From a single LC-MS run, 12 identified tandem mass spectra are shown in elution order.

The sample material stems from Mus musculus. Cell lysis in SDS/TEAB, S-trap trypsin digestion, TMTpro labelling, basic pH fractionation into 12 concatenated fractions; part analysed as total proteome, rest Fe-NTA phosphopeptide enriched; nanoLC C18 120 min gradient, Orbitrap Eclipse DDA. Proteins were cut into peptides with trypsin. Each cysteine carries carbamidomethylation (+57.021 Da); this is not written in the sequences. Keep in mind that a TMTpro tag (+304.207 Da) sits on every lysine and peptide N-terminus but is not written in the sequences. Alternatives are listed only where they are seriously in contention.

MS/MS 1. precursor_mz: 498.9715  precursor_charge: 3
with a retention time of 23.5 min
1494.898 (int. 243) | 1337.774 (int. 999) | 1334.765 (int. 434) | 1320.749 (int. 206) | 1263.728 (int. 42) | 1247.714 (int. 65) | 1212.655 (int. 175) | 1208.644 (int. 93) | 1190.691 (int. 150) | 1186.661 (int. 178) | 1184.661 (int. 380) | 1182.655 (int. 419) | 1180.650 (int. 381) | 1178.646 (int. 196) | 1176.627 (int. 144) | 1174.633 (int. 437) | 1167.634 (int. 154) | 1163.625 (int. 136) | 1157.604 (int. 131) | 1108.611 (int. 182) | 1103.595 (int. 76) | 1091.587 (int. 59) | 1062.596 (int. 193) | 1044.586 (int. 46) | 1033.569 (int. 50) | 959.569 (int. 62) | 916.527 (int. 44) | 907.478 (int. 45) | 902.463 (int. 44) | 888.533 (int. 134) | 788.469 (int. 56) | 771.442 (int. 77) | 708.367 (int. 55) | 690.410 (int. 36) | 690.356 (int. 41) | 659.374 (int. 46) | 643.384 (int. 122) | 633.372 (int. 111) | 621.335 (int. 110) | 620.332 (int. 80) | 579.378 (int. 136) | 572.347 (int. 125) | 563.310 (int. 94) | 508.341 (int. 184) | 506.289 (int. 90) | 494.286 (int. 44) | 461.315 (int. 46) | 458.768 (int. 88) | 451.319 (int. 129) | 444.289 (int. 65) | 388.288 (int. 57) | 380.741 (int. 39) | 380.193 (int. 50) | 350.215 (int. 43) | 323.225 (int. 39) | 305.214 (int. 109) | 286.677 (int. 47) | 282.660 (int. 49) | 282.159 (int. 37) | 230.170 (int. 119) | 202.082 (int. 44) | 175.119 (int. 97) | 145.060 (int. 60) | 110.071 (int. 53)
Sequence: RQAQQAGK
ID confidence: high, 90%
Monoisotopic mass: 1493.8924 Da
Error: +0.2 ppm
Matched peaks: 1494.90 (prec) | 508.34 (y2) | 579.38 (y3) | 888.53 (a5) | 451.32 (y1) | 572.35 (b2-NH3) | 643.38 (b3-NH3) | 305.21 (tag ion) | 458.77 (b5^2) | 771.44 (b4-NH3) | 788.47 (b4) | 286.68 (b2-NH3^2) | 461.32 (b1) | 1044.59 (b7) | 494.29 (b6^2) | 916.53 (b5) | 690.41 (y4-NH3)

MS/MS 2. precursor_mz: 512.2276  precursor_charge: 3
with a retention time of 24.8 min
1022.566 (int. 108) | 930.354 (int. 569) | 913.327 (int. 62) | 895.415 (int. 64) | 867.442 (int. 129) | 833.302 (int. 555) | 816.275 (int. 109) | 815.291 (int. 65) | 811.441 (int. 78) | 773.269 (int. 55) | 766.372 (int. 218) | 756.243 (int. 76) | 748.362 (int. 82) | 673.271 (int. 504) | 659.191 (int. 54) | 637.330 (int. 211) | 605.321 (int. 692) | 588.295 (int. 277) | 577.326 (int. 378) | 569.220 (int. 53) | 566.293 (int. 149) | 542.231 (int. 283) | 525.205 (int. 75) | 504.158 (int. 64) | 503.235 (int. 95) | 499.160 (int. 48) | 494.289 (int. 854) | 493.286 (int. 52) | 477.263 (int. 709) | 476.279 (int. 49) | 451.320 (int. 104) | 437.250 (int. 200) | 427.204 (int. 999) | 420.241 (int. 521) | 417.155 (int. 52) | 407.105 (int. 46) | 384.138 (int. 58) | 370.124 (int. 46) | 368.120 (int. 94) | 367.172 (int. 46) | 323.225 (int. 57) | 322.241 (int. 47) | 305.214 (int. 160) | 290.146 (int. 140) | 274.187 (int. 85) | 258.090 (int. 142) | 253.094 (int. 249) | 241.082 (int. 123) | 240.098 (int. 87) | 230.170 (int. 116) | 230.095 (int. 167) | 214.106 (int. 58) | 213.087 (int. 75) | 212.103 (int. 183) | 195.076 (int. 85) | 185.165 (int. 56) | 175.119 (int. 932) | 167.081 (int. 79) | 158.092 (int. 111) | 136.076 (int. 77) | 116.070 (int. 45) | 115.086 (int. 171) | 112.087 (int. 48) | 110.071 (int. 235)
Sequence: DGQPCMDHDR
ID confidence: very high, 99%
Monoisotopic mass: 1533.6625 Da
Error: -1.0 ppm
Matched peaks: 427.20 (y3) | 175.12 (y1) | 477.26 (b2) | 605.32 (b3) | 930.35 (y7) | 833.30 (y6) | 420.24 (b1) | 673.27 (y5) | 577.33 (a3) | 542.23 (y4) | 588.30 (b3-NH3) | 253.09 (int. DH) | 110.07 (immonium H) | 230.10 (int. PC-CO) | 305.21 (tag ion) | 258.09 (int. PC) | 290.15 (y2) | 158.09 (y1-NH3) | 816.28 (y6-NH3) | 368.12 (int. DHD) | 756.24 (int. PCMDHD) | 525.21 (y4-NH3) | 815.29 (y6-H2O) | 504.16 (int. PCMD) | 913.33 (y7-NH3) | 214.11 (y3^2) | 417.16 (y6^2) | 499.16 (int. MDHD) | 112.09 (immonium R-NH3) | 407.11 (int. CMD)

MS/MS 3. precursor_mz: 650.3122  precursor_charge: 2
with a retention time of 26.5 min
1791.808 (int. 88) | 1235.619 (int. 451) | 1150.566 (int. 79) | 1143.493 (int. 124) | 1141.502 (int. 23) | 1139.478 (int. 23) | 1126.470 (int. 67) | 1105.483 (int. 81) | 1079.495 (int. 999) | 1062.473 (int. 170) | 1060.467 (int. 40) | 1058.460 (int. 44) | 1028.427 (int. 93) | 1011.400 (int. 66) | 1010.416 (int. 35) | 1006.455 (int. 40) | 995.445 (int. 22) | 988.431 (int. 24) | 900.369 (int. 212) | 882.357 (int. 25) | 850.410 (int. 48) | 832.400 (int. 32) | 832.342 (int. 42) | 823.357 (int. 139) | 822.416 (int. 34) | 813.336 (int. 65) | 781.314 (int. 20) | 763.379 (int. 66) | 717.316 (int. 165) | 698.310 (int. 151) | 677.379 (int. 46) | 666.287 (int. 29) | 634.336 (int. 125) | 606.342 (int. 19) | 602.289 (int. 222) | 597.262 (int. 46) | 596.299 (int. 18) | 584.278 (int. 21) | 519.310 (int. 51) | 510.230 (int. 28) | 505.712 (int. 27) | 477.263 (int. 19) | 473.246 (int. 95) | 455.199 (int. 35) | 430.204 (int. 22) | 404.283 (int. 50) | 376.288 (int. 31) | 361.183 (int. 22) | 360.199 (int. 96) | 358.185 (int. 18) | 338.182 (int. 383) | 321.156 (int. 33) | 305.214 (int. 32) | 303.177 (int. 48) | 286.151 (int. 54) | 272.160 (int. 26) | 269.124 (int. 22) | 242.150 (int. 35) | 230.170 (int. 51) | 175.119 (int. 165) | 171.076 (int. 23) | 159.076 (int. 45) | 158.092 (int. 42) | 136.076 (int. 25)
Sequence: VDDESM[Oxidation]QR
ID confidence: high, 90%
Monoisotopic mass: 1298.6097 Da
Error: +0.1 ppm
Matched peaks: 602.29 (y5-CH4SO) | 175.12 (y1) | 717.32 (y6-CH4SO) | 634.34 (b3) | 473.25 (y4-CH4SO) | 763.38 (b4) | 286.15 (y2-NH3) | 519.31 (b2) | 404.28 (b1) | 303.18 (y2) | 850.41 (b5) | 832.34 (y7-CH4SO) | 158.09 (y1-NH3) | 822.42 (a5) | 305.21 (tag ion) | 832.40 (b5-H2O) | 376.29 (a1) | 666.29 (y5) | 269.12 (y4^2) | 781.31 (y6) | 606.34 (a3)

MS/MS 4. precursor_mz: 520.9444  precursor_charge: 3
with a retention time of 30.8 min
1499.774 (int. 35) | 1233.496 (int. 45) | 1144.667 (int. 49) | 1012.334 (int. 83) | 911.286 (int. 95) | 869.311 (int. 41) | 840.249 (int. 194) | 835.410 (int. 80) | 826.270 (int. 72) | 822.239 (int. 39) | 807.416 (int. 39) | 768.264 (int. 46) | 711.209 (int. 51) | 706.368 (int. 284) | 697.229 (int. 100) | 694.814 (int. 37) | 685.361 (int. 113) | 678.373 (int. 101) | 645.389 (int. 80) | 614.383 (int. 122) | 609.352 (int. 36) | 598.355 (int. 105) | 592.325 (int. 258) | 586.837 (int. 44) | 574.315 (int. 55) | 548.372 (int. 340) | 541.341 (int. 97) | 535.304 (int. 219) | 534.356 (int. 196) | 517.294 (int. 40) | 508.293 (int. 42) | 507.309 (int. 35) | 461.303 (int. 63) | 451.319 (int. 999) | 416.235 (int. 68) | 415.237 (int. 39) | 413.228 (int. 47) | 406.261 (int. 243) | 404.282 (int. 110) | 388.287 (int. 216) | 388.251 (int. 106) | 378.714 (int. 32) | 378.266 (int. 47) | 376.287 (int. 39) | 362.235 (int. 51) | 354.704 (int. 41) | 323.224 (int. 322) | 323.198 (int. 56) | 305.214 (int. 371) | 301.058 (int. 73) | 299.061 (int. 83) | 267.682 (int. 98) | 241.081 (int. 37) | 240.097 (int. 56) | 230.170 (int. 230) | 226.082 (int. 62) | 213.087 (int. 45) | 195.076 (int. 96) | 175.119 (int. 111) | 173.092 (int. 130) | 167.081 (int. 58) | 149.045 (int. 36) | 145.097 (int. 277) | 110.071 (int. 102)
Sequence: TEGNEQM[Oxidation]K
ID confidence: very high, 99%
Monoisotopic mass: 1559.8111 Da
Error: +0.2 ppm
Matched peaks: 451.32 (y1) | 305.21 (tag ion) | 706.37 (b4) | 592.33 (b3) | 406.26 (b1) | 535.30 (b2) | 534.36 (y2-CH4SO) | 598.36 (y2) | 678.37 (a4) | 835.41 (b5) | 574.32 (b3-H2O) | 378.27 (a1) | 517.29 (b2-H2O) | 807.42 (a5) | 507.31 (a2)

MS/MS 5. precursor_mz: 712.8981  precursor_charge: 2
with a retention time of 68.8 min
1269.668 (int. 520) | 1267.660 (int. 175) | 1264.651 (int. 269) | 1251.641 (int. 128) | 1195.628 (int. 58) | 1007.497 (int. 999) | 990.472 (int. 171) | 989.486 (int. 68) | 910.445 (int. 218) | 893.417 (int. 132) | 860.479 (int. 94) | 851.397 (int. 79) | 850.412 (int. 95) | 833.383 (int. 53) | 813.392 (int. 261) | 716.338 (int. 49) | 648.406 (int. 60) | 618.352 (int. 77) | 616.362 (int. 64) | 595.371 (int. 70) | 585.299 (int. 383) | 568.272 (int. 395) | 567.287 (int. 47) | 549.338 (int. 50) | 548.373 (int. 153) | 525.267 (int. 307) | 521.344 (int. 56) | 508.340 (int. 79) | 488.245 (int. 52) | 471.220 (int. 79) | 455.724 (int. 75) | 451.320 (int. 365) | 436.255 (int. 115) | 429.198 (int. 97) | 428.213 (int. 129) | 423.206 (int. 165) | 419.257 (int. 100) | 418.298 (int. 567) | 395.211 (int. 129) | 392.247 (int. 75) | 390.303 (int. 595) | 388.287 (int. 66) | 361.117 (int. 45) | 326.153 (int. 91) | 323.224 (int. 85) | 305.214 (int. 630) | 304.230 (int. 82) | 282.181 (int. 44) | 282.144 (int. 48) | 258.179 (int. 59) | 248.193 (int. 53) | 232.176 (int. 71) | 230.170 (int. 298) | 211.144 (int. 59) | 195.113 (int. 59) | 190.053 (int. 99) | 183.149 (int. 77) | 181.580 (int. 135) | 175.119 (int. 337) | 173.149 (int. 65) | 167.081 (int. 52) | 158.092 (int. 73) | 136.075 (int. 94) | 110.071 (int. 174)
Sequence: LPPPMPPSER
ID confidence: very high, 99%
Monoisotopic mass: 1423.7818 Da
Error: -0.1 ppm
Matched peaks: 1007.50 (y9) | 305.21 (tag ion) | 390.30 (a1) | 418.30 (b1) | 568.27 (y5-NH3) | 585.30 (y5) | 175.12 (y1) | 813.39 (y7) | 910.45 (y8) | 990.47 (y9-NH3) | 423.21 (int. PPPM) | 893.42 (y8-NH3) | 326.15 (int. PPM) | 471.22 (y4-NH3) | 455.72 (y8^2) | 158.09 (y1-NH3) | 989.49 (y9-H2O) | 195.11 (int. PP) | 488.25 (y4) | 716.34 (y6) | 282.14 (int. PPS) | 567.29 (y5-H2O)

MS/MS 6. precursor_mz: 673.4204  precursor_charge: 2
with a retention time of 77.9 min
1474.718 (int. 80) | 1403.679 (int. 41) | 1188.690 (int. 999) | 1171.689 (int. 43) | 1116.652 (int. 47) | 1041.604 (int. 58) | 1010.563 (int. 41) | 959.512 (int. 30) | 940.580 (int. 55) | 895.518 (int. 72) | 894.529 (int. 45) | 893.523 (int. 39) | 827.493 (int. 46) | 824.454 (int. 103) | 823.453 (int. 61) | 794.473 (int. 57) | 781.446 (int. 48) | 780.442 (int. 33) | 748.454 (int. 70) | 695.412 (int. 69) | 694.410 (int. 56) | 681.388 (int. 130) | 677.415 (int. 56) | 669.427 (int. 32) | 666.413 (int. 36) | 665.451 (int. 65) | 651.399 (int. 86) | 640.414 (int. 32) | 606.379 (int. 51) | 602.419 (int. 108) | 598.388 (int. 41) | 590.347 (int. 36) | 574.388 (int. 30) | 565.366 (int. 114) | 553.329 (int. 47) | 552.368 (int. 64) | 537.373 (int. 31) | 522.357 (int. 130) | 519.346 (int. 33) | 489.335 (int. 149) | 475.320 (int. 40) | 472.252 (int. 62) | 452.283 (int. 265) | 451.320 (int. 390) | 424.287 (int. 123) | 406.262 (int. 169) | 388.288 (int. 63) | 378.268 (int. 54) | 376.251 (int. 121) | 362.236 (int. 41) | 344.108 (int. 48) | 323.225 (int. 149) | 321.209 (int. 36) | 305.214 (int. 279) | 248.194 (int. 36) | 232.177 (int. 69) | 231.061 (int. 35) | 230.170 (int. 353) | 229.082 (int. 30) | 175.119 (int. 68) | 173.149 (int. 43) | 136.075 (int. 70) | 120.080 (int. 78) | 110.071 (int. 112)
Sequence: TLSAAFK
ID confidence: very high, 99%
Monoisotopic mass: 1344.8262 Da
Error: +0.0 ppm
Matched peaks: 451.32 (y1) | 305.21 (tag ion) | 406.26 (b1) | 120.08 (immonium F) | 895.52 (b6) | 748.45 (b5) | 677.42 (b4) | 940.58 (y6) | 378.27 (a1) | 606.38 (b3) | 827.49 (y5) | 598.39 (y2) | 519.35 (b2) | 669.43 (y3)

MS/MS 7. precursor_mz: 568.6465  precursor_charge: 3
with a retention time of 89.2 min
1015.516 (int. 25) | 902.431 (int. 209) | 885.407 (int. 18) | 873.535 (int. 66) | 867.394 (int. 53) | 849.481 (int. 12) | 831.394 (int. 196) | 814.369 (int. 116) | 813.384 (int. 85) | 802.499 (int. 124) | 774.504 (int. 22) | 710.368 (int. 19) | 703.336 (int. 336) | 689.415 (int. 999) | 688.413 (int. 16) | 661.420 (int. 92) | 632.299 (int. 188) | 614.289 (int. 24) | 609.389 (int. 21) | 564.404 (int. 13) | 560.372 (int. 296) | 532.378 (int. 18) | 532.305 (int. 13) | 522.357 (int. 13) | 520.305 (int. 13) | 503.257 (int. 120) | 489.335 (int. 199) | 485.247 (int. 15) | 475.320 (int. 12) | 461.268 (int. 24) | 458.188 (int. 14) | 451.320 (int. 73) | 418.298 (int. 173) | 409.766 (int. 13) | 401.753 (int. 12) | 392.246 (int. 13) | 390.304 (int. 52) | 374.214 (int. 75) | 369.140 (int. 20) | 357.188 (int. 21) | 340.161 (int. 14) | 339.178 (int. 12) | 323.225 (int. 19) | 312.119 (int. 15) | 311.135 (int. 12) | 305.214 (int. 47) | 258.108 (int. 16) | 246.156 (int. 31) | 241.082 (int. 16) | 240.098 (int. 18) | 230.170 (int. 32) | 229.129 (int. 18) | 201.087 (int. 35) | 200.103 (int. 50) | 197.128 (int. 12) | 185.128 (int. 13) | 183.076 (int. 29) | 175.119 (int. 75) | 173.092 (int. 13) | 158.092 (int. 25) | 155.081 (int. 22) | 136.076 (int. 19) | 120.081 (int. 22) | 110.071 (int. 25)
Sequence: IAAEIAQAEEQAR
ID confidence: very high, 99%
Monoisotopic mass: 1702.9175 Da
Error: +0.1 ppm
Matched peaks: 689.42 (b4) | 703.34 (y6) | 560.37 (b3) | 902.43 (y8) | 489.34 (b2) | 831.39 (y7) | 632.30 (y5) | 418.30 (b1) | 802.50 (b5) | 503.26 (y4) | 814.37 (y7-NH3) | 661.42 (a4) | 813.38 (y7-H2O) | 374.21 (y3) | 175.12 (y1) | 873.54 (b6) | 390.30 (a1) | 200.10 (int. AQ) | 305.21 (tag ion) | 201.09 (int. AE) | 246.16 (y2) | 183.08 (int. AE-H2O) | 158.09 (y1-NH3) | 1015.52 (y9) | 614.29 (y5-H2O) | 774.50 (a5) | 357.19 (y3-NH3) | 885.41 (y8-NH3) | 229.13 (y2-NH3) | 240.10 (int. EQ-H2O) | 532.38 (a3) | 258.11 (int. EQ) | 485.25 (y4-H2O) | 458.19 (int. QAEE) | 185.13 (int. IA) | 173.09 (int. AE-CO)

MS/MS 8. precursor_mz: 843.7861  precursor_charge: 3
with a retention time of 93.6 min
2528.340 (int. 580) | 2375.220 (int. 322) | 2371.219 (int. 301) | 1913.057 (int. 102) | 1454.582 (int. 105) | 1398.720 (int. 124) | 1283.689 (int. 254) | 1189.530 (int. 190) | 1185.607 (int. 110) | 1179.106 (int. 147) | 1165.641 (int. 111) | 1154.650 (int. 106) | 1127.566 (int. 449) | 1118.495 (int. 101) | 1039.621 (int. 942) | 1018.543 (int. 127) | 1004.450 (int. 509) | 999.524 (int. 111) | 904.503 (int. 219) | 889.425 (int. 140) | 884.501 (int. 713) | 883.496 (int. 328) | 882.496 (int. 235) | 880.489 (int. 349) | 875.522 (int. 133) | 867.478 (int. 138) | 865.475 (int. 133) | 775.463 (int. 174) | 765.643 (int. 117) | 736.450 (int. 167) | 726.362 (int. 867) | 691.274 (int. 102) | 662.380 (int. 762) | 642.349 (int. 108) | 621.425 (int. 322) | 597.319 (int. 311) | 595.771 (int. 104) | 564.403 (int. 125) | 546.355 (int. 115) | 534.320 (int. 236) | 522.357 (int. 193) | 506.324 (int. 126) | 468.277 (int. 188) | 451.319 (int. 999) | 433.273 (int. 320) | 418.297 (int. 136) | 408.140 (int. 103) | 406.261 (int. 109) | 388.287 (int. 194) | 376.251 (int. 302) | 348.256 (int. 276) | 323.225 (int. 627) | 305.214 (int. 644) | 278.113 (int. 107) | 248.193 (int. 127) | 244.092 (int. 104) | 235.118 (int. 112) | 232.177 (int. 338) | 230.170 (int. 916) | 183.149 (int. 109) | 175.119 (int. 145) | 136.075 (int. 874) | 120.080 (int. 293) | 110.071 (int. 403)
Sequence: AGTQIENIDEDFRDGLK
ID confidence: very high, 99%
Monoisotopic mass: 2528.3368 Da
Error: -0.1 ppm
Matched peaks: 451.32 (y1) | 1039.62 (y6) | 662.38 (b4) | 305.21 (tag ion) | 621.43 (y3) | 433.27 (b2) | 376.25 (b1) | 120.08 (immonium F) | 348.26 (a1) | 1283.69 (y8) | 534.32 (b3) | 904.50 (b6) | 775.46 (b5) | 736.45 (y4) | 875.52 (y5-NH3) | 1018.54 (b7) | 506.32 (a3) | 564.40 (y2) | 1398.72 (y9) | 642.35 (y8^2) | 1154.65 (y7)

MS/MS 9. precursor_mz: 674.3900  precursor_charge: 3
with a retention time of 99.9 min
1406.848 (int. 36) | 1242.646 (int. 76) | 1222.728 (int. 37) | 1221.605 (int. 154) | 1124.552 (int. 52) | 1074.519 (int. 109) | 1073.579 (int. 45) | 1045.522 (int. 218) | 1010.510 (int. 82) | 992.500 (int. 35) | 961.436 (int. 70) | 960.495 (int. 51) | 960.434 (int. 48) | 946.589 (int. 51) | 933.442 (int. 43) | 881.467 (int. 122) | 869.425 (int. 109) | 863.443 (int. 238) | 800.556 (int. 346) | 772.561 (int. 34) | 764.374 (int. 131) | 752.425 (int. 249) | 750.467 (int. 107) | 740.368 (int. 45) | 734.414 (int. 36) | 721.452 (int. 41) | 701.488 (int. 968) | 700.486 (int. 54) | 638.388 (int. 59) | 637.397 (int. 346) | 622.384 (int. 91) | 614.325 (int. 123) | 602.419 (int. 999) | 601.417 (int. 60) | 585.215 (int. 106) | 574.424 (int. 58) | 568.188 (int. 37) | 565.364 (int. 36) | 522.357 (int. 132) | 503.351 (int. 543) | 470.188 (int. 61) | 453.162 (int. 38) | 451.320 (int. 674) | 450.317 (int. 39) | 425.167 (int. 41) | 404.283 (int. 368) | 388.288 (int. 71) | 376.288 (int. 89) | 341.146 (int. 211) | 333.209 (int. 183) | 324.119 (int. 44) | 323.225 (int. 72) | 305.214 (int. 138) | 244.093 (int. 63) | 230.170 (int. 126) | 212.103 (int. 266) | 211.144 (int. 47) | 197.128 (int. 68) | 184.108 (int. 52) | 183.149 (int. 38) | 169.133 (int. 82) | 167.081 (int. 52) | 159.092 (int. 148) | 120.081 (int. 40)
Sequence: VVVVVPNEEDWK
ID confidence: very high, 99%
Monoisotopic mass: 2020.1490 Da
Error: -0.4 ppm
Matched peaks: 602.42 (b3) | 701.49 (b4) | 451.32 (y1) | 503.35 (b2) | 404.28 (b1) | 637.40 (y2) | 800.56 (b5) | 212.10 (int. PN) | 752.43 (y3) | 341.15 (int. PNE) | 1221.61 (y7) | 159.09 (immonium W) | 305.21 (tag ion) | 881.47 (y4) | 585.22 (int. PNEED) | 376.29 (a1) | 1010.51 (y5) | 169.13 (int. VP-CO) | 197.13 (int. VP) | 244.09 (int. NE) | 470.19 (int. PNEE) | 574.42 (a3) | 184.11 (int. PN-CO) | 1124.55 (y6) | 734.41 (y3-H2O) | 992.50 (y5-H2O) | 772.56 (a5)

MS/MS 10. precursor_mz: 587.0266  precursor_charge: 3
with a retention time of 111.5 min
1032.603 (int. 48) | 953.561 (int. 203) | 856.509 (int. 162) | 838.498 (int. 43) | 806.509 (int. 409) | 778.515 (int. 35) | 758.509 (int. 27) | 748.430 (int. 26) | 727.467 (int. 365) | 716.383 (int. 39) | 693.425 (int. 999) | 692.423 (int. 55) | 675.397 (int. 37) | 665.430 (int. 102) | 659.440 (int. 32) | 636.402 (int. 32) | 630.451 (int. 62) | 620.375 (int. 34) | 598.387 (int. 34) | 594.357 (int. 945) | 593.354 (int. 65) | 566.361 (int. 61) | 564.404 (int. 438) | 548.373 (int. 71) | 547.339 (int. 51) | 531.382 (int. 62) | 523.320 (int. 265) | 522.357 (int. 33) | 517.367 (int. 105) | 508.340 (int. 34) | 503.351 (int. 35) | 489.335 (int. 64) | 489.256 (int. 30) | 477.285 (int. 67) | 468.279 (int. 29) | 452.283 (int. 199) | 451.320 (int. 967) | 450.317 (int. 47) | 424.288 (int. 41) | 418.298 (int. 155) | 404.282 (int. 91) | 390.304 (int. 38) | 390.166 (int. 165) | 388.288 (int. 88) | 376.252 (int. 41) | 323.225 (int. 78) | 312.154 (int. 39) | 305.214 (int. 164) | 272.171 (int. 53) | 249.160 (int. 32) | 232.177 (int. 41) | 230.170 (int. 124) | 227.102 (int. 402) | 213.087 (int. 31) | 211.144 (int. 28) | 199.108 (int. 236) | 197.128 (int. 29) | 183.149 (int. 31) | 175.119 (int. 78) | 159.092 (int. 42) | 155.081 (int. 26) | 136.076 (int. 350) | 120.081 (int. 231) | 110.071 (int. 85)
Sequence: FAAVLPEYLK
ID confidence: very high, 99%
Monoisotopic mass: 1758.0577 Da
Error: +0.2 ppm
Matched peaks: 693.43 (b4) | 451.32 (y1) | 594.36 (b3) | 564.40 (y2) | 806.51 (b5) | 227.10 (int. PE) | 727.47 (y3) | 136.08 (immonium Y) | 523.32 (b2) | 199.11 (int. PE-CO) | 120.08 (immonium F) | 953.56 (y5) | 452.28 (b1) | 390.17 (int. PEY) | 305.21 (tag ion) | 856.51 (y4) | 665.43 (a4) | 477.29 (y5^2) | 566.36 (a3) | 1032.60 (b7) | 838.50 (y4-H2O) | 424.29 (a1) | 778.52 (a5) | 183.15 (int. LP-CO) | 468.28 (y5-H2O^2) | 211.14 (int. LP)

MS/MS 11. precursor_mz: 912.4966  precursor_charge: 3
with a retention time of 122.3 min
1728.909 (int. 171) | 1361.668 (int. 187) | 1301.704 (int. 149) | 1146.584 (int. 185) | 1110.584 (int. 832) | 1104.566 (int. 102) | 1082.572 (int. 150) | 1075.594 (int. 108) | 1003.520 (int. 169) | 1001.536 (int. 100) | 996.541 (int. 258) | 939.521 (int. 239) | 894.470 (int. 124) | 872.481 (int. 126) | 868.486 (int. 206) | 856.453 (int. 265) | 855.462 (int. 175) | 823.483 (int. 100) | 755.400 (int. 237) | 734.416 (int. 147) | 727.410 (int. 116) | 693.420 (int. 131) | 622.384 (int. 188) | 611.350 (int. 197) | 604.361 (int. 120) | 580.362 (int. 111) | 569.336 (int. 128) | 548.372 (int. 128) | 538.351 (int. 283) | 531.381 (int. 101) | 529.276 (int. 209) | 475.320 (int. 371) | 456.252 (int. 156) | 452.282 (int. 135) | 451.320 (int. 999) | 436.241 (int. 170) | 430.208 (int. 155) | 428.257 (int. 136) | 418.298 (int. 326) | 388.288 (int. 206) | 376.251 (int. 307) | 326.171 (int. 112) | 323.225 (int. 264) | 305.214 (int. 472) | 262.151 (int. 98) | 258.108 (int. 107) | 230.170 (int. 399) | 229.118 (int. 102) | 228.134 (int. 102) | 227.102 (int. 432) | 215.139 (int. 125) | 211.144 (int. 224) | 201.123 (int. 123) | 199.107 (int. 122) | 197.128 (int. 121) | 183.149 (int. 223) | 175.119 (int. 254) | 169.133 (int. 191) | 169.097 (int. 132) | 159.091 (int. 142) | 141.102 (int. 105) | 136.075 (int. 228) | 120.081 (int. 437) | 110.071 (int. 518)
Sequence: FFQEFTQEPLVEIEGVSK
ID confidence: very high, 99%
Monoisotopic mass: 2734.4715 Da
Error: -1.3 ppm
Matched peaks: 451.32 (y1) | 305.21 (tag ion) | 120.08 (immonium F) | 538.35 (y2) | 856.45 (b4) | 1361.67 (b8) | 1003.52 (b5) | 452.28 (b1) | 727.41 (b3) | 1104.57 (b6) | 823.48 (y5)

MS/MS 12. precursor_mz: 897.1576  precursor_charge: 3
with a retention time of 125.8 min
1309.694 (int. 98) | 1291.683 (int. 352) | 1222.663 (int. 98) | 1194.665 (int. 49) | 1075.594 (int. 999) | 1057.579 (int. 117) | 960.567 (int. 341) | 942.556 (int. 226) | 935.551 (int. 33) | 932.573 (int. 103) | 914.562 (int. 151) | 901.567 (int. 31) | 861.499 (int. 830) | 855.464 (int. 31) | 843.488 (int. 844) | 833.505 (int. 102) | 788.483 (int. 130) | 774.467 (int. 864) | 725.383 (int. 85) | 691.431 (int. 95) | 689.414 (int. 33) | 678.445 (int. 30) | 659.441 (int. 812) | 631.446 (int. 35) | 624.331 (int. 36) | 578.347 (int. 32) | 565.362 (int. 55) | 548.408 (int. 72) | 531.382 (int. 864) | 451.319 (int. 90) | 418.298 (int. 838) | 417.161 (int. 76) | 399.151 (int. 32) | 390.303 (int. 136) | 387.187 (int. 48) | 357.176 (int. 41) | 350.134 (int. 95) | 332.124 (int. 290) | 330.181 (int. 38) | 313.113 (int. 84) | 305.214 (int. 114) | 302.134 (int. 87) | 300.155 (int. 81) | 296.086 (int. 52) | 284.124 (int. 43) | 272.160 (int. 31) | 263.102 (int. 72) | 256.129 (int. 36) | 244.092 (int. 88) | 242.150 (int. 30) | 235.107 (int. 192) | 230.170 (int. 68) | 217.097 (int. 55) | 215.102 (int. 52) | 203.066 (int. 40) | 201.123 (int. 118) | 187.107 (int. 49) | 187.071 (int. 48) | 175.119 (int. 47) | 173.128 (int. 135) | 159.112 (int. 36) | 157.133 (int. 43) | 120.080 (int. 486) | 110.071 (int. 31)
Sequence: LPSSVFASEFEEDVGLLNK
ID confidence: high, 90%
Monoisotopic mass: 2688.4507 Da
Error: +0.1 ppm
Matched peaks: 418.30 (b1) | 120.08 (immonium F) | 390.30 (a1) | 788.48 (b5) | 305.21 (tag ion) | 1222.66 (b9) | 451.32 (y1) | 565.36 (y2) | 1194.67 (a9) | 935.55 (b6) | 689.41 (b4) | 678.45 (y3)